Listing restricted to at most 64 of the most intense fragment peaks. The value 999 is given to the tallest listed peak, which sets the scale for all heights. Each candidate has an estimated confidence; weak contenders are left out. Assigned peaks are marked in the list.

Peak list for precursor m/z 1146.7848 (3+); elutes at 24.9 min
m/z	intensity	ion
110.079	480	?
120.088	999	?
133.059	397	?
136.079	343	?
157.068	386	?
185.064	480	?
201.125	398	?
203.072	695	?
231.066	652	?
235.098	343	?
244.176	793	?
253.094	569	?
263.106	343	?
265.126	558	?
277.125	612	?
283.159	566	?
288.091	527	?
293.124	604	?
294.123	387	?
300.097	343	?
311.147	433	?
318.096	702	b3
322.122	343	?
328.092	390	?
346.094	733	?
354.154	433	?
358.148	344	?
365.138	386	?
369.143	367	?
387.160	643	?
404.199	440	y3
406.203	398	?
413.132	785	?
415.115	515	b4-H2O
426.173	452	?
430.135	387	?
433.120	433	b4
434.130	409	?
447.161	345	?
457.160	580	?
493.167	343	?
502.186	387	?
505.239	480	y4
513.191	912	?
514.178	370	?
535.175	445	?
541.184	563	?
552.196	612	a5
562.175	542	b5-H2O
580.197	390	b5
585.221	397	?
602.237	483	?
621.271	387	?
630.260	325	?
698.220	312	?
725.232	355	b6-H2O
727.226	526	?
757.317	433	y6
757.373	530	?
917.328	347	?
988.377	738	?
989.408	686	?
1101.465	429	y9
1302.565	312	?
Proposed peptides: {"SDDDFYELVGDDDGVFGC(+57.02)MSLIAC(+57.02)HDTC(+57.02)PK": "low, 60%"}
Precursor neutral mass: 3437.333 Da

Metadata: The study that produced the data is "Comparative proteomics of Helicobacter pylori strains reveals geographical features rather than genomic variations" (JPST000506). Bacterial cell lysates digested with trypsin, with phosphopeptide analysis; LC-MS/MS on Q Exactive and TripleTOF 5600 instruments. Sample conditions: organism: Helicobacter pylori. Proteins were proteolysed with trypsin.